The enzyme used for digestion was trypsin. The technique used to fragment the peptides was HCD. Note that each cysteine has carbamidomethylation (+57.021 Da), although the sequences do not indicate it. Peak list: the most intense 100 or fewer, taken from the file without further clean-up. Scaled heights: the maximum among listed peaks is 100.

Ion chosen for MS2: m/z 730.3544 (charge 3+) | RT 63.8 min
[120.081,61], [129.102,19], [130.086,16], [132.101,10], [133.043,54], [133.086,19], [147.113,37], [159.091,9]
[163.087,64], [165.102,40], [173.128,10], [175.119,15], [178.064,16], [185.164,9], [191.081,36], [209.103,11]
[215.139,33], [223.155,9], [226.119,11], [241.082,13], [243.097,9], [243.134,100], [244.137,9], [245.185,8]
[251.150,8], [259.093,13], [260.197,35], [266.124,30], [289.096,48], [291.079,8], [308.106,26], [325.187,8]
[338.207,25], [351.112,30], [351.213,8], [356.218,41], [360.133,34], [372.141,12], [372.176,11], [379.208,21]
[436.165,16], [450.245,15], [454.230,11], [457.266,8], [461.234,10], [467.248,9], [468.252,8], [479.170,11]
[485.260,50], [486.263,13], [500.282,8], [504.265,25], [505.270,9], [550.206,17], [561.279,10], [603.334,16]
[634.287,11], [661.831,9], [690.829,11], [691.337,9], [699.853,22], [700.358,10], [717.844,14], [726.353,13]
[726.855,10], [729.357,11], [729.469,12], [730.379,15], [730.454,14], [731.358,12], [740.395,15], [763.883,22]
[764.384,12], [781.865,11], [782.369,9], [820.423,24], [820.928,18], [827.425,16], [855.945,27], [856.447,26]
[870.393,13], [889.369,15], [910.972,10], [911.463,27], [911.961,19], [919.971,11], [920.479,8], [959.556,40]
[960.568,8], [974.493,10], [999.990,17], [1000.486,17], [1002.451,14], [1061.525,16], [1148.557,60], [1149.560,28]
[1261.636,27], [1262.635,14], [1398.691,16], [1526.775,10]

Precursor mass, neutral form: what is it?
The value is 2188.041 Da, the product of (m/z − 1.00728) and 3.

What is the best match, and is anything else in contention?
[+43.0058]-FCQALGAHLSSFSHVDEIK (secure)

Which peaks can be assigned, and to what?
- 120.081: imm. F
- 129.102: y1-H2O
- 130.086: y1-NH3
- 133.043: imm. C(cam)
- 147.113: y1
- 163.087: a1
- 191.081: b1
- 260.197: y2
- 266.124: internal GAH
- 351.112: b2
- 360.133: internal CQA
- 379.208: internal LGAH
- 479.170: b3
- 504.265: y4
- 505.270: y4 iso1
- 550.206: b4
- 603.334: y5
- 699.853: y12^2
- 700.358: y12^2 iso1
- 740.395: y6
- 763.883: y14^2
- 764.384: y14^2 iso1
- 820.423: y15^2
- 820.928: y15^2 iso1
- 827.425: y7
- 855.945: y16^2
- 856.447: y16^2 iso1
- 910.972: y17-H2O^2
- 911.463: y17-NH3^2
- 911.961: y17-NH3^2 iso1
- 919.971: y17^2
- 920.479: y17^2 iso1
- 974.493: y8
- 999.990: y18^2
- 1000.486: y18^2 iso1
- 1061.525: y9
- 1148.557: y10
- 1149.560: y10 iso1
- 1261.636: y11
- 1262.635: y11 iso1
- 1398.691: y12